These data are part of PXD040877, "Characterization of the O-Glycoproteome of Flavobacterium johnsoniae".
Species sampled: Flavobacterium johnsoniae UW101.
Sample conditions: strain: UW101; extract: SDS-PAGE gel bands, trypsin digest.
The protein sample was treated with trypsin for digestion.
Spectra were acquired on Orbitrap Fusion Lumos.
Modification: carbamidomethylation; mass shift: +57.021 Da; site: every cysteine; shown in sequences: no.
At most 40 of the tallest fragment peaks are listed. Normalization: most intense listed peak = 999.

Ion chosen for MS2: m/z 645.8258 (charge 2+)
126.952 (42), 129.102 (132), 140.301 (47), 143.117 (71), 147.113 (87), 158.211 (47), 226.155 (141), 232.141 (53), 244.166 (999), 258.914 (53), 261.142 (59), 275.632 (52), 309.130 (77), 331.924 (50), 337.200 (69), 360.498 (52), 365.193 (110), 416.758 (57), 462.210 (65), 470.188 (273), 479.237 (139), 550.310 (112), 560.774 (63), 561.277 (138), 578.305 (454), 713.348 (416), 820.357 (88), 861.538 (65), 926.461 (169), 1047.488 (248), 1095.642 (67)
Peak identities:
y2	244.17
b6	578.31
y6	713.35
internal PQED	470.19
b10	1047.49
y8	926.46
y2-H2O	226.16
b5	479.24
b6-NH3	561.28
y1-H2O	129.10
a6	550.31
b4	365.19
y1	147.11
internal GHN	309.13
a2	143.12
a4	337.20
b5-NH3	462.21
y10^2	560.77
Plausible peptides:
  GIGHNVPQEDPK (prob. 0.99)
Elemental formula: C55H87N17O19
Explained intensity: 84%
Bonds covered: 6 of 11
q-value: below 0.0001
Protein: Alpha/beta hydrolase fold protein (Fjoh_4005, A5FCQ1)
Protein positions: 323-334
Organism: Flavobacterium johnsoniae